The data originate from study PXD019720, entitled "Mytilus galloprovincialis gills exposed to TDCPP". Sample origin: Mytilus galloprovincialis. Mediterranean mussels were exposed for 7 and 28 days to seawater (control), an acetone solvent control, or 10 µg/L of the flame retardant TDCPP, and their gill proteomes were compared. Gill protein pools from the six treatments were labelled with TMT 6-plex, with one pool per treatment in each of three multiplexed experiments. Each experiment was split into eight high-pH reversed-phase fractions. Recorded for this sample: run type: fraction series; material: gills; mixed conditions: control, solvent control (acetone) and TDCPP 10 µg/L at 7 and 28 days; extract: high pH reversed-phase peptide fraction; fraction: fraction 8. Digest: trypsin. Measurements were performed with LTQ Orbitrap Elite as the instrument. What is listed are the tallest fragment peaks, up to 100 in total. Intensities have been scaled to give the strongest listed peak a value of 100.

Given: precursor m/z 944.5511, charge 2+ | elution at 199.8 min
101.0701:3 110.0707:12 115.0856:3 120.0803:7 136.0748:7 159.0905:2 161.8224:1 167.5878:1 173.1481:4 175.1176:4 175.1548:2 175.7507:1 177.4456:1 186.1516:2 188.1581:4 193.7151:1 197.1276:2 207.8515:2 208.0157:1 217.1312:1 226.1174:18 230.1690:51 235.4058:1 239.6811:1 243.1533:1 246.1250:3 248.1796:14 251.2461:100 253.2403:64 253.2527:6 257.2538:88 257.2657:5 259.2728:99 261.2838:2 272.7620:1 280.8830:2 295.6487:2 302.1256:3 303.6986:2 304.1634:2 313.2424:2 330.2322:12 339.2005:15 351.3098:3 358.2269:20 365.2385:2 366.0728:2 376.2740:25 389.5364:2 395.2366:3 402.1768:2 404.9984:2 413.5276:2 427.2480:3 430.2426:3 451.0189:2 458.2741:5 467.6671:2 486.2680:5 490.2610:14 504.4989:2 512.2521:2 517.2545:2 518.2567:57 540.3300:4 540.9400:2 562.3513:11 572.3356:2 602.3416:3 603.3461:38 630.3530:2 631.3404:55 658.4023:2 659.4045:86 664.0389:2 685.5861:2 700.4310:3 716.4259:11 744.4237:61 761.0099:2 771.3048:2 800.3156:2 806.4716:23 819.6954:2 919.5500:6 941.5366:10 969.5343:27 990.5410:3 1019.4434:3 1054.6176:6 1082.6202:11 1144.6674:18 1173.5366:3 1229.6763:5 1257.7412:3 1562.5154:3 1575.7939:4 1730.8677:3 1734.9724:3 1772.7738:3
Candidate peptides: {"[+229.1629]-QC[+57.0215]ILPQLFPWK[+229.1629]": "99%"}
Modified residues: a TMT 6/10/11-plex tag on the N-terminus, carbamidomethylation on C2 and a TMT 6/10/11-plex tag on K11 | Elemental formula: C85[13C]8H144N18[15N]2O19S | Monoisotopic mass: 1887.0846 Da | Explained intensity: 53% | Bonds covered: 9 of 10 | Order not shown by the fragments: P5-Q6
Marked peaks: 376.2740 (y1), 562.3513 (y2), 659.4045 (y3), 806.4716 (y4), 919.5500 (y5), 1144.6674 (y7), 1257.7412 (y8), 358.2269 (b1), 518.2567 (b2), 631.3404 (b3), 744.4237 (b4), 969.5343 (b6), 1082.6202 (b7), 1229.6763 (b8), 330.2322 (a1), 490.2610 (a2), 603.3461 (a3), 716.4259 (a4), 941.5366 (a6), 1054.6176 (a7), 226.1174 (int. PQ), 339.2005 (int. LPQ), 486.2680 (int. PQLF), 101.0701 (imm Q), 120.0803 (imm F), 159.0905 (imm W), 230.1690 (cleaved tag)